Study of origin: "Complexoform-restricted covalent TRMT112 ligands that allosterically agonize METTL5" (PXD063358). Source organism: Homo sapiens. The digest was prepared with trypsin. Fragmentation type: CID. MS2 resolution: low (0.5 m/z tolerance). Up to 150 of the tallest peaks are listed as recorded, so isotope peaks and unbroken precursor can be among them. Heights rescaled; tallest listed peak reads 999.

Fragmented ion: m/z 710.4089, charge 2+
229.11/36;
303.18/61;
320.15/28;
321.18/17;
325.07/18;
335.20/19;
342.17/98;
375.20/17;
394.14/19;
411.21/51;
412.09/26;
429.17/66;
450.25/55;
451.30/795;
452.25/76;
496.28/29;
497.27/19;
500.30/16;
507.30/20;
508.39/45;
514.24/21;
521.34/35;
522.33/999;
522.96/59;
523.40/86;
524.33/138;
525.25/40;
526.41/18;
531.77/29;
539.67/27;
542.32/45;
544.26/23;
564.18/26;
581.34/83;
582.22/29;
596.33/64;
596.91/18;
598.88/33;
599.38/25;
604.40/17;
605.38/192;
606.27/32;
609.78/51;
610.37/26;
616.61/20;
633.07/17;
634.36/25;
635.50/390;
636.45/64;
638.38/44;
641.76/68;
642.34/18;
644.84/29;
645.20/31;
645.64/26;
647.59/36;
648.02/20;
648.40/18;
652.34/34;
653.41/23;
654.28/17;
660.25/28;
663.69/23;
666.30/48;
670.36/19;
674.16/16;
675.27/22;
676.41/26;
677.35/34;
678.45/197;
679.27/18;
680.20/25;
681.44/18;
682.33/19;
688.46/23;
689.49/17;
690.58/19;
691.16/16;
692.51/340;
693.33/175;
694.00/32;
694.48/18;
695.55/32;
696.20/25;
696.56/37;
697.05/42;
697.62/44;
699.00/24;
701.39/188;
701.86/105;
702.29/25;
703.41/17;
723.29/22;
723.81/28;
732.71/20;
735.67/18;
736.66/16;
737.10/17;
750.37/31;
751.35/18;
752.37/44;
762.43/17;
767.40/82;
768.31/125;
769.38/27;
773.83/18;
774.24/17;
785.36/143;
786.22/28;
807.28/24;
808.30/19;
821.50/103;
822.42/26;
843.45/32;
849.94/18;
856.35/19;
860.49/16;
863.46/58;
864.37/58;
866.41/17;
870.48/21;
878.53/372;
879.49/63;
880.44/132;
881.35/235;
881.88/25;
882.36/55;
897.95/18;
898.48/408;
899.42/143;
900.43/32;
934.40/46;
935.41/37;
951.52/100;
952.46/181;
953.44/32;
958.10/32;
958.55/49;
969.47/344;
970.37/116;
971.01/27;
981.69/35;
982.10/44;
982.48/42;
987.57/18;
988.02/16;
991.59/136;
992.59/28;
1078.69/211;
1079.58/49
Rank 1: NNLSLGDALAK[+304.2071] 99%
Mods: a TMTpro tag on K11 | Calculated mass: 1418.8054 Da | Matched intensity: 59% | Backbone bonds with an ion: 8 of 10 | Protein's organism: Homo sapiens | Observed mass: 1418.803 Da | Order not shown by the fragments: D7-A8
Identified fragments: 451.30: y1, 522.33: y2, 635.50: y3, 821.50: y5, 878.53: y6, 991.59: y7, 1078.69: y8, 229.11: b2, 342.17: b3, 429.17: b4, 542.32: b5, 599.38: b6, 785.36: b8, 898.48: b9, 969.47: b10, 688.46: y4-H2O, 524.33: b5-H2O, 581.34: b6-H2O, 767.40: b8-H2O, 768.31: b8-NH3, 880.44: b9-H2O, 881.35: b9-NH3, 951.52: b10-H2O, 952.46: b10-NH3, 701.39: prec-H2O 2+, 452.25: y1 13C, 636.45: y3 13C, 769.38: b8-NH3 13C, 786.22: b8 13C, 822.42: y5 13C, 879.49: y6 13C, 899.42: b9 13C, 953.44: b10-NH3 13C, 970.37: b10 13C, 992.59: y7 13C, 1079.58: y8 13C